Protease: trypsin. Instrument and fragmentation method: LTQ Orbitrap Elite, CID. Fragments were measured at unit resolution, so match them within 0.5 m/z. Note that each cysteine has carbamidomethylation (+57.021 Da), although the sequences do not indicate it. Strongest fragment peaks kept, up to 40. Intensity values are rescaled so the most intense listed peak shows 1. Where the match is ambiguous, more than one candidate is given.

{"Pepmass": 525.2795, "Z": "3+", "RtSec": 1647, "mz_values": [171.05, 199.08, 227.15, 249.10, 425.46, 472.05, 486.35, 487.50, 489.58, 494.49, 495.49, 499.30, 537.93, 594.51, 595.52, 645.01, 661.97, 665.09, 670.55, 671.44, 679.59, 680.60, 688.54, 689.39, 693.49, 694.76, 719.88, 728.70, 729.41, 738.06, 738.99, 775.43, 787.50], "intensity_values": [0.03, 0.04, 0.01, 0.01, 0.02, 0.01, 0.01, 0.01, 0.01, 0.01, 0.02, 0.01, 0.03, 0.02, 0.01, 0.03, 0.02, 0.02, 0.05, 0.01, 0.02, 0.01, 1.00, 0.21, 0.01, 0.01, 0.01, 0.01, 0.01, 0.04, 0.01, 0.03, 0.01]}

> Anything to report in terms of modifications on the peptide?
No, nothing to report.

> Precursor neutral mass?
The expression (m/z − 1.00728) × 3 evaluates to 1572.817 Da.

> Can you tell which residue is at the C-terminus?
It is lysine (K).

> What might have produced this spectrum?
1. VVSTITSHGPGYLDK, 99%

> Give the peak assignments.
171.05  a2
199.08  b2
537.93  y10++
594.51  y11++
645.01  y12++
688.54  y13++
738.06  y14++

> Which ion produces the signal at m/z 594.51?
m/z 594.51, ion y11++, the last 11 residues (ITSHGPGYLDK), charge 2+.

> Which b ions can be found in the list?
b2.

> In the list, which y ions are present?
y10, y11, y12, y13 and y14.